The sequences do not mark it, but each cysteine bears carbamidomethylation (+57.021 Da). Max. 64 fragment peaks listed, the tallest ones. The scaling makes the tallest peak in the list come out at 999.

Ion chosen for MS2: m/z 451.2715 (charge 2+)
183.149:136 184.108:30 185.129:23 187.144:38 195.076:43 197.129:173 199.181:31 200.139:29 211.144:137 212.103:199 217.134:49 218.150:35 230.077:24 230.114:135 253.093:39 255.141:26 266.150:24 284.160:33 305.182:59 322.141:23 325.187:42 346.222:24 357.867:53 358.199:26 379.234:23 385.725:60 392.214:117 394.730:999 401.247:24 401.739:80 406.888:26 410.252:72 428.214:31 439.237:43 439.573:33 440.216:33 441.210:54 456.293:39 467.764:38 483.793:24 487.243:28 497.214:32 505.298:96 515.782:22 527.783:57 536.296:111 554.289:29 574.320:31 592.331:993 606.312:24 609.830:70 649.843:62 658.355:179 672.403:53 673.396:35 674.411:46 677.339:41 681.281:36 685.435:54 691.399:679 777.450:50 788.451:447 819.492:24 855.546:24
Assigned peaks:
* 183.149 = a2
* 197.129 = internal PV
* 200.139 = y2-H2O
* 211.144 = b2
* 218.150 = y2
* 266.150 = internal PVS-H2O
* 284.160 = internal PVS
* 305.182 = y3
* 379.234 = b4-H2O
* 385.725 = y8-H2O^2+
* 392.214 = y4
* 394.730 = y8^2+
* 505.298 = y5
* 574.320 = y6-H2O
* 592.331 = y6
* 691.399 = y7
* 788.451 = y8
Putative peptide: LPVSLSSAK
Reliability: 0.99
Alternative assignments: none
Modified residues: none | Formula: C40H72N10O13 | Monoisotopic mass: 900.5280 Da | Mass error: +0.5 ppm | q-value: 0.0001 | Measured neutral mass: 900.528 Da

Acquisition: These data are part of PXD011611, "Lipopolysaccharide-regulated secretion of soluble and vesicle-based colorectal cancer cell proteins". Sample organism: Homo sapiens. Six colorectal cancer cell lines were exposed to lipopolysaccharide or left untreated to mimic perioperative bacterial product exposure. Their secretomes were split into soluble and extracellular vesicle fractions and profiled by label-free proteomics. Conditions of this sample: health: colorectal cancer. Proteolysis was carried out with trypsin. Data were collected with HCD fragmentation on Q Exactive.